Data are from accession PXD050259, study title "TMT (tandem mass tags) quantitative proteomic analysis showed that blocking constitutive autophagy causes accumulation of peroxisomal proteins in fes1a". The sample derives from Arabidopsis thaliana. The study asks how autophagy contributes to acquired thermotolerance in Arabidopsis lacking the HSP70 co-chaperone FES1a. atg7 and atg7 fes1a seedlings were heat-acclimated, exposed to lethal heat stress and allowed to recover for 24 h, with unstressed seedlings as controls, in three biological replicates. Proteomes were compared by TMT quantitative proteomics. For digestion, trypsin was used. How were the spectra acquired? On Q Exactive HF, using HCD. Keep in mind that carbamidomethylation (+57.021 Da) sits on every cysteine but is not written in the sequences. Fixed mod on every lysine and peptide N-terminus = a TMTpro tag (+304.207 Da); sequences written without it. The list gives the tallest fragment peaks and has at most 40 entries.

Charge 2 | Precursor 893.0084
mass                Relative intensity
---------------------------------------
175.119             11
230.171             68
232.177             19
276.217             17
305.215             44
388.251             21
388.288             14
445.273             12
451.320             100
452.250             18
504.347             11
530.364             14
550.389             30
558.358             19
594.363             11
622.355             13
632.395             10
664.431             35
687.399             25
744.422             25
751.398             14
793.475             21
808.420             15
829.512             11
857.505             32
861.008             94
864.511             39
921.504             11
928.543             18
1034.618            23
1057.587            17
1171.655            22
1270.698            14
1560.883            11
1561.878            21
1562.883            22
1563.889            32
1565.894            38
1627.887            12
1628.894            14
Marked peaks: {"y1+": 451.320, "y2+": 550.389, "y3+": 664.431, "y4+": 793.475, "y5+": 864.511, "y7+": 1034.618, "b1+": 452.250, "b3+": 622.355, "b4+": 751.398, "b5+": 808.420, "b6+": 921.504, "b2-CH4SO+": 445.273, "b3-CH4SO+": 558.358, "b4-CH4SO+": 687.399, "b5-CH4SO+": 744.422, "b6-CH4SO+": 857.505, "b7-CH4SO+": 928.543, "b8-CH4SO+": 1057.587, "b10-CH4SO+": 1270.698, "a3+": 594.363, "precursor-CH4SO++": 861.008, "intact tag": 305.215}
Sequence: M(ox)GIEGIAENVK
P(correct): 99%
PTMs: oxidation on M1
Elemental formula: C65[13C]14H135N15[15N]4O24S
Mass error: +1.3 ppm
Order not shown by the fragments: G2-I3